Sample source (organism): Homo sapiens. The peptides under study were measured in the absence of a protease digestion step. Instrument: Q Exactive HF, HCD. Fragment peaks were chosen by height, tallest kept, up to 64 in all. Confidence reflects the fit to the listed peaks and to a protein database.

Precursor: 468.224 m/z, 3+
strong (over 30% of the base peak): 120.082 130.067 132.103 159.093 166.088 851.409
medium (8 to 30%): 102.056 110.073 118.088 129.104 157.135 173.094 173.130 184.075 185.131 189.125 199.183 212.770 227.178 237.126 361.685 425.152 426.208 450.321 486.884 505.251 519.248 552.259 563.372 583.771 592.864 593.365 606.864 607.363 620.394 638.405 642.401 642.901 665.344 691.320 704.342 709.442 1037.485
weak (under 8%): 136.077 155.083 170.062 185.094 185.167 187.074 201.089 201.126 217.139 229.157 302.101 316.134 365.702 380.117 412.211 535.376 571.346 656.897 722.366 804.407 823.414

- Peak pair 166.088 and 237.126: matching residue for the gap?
  The peaks are 71.038 apart, matching alanine (A) with residue mass 71.037.

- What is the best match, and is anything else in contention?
  REHEIGEWEAF (confidence 0.99)

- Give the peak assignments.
  166.088,y1+
237.126,y2+
552.259,b4+
665.344,b5+
722.366,b6+
361.685,b6++
851.409,b7+
426.208,b7++
1037.485,b8+
519.248,b8++
583.771,b9++
823.414,a7+
173.094,internal EA-CO
187.074,internal GE
201.089,internal EA
316.134,internal EW
102.056,Imm-E
110.073,Imm-H
120.082,Imm-F
159.093,Imm-W